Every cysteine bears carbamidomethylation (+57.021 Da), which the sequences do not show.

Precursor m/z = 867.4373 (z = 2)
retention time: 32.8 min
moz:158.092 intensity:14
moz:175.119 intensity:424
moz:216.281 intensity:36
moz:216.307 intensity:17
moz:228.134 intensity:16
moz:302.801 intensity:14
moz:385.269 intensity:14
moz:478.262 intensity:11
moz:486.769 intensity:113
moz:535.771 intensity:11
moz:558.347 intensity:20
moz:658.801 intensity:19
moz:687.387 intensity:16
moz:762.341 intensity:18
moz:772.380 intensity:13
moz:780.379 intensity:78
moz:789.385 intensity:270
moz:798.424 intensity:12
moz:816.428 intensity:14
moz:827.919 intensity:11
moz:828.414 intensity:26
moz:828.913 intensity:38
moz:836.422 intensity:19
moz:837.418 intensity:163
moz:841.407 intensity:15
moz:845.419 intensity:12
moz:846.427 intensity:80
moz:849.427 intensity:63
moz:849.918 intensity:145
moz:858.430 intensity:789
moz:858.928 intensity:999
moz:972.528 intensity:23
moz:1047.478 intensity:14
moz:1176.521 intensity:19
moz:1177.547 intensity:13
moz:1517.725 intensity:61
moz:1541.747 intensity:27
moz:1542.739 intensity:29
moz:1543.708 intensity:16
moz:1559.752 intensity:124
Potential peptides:
  NLGFSAGDREENIRR: probable, 90%
PTMs: none
Chemical formula: C71H116N26O25
Matched intensity: 73%
Backbone bonds with an ion: 6 of 14
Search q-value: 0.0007
Measured neutral mass: 1732.860 Da
Stretches of unproven order: N1-L2, G3-D8, N12-R14
Ions assigned: 175.12 -> y1 +R, 558.35 -> y4 +NIR, 687.39 -> y5 +E, 816.43 -> y6 +E, 972.53 -> y7 +R, 486.77 -> y7++, 228.13 -> b2 +NL, 762.34 -> b8, 1047.48 -> b10 +RE, 1176.52 -> b11 +E, 1559.75 -> b14 +NIR, 780.38 -> b14++, 158.09 -> y1-NH3, 798.42 -> y6-H2O, 478.26 -> y7-NH3++, 535.77 -> y8-NH3++, 1541.75 -> b14-H2O, 1542.74 -> b14-NH3, 858.43 -> p-H2O++, 858.93 -> p-NH3++

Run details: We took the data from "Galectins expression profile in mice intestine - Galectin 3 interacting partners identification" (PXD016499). Organism of origin: Mus musculus. The sample: strain: C57BL/6; material: jejunum enterocytes. Enzyme: trypsin. Spectra were acquired by HCD fragmentation.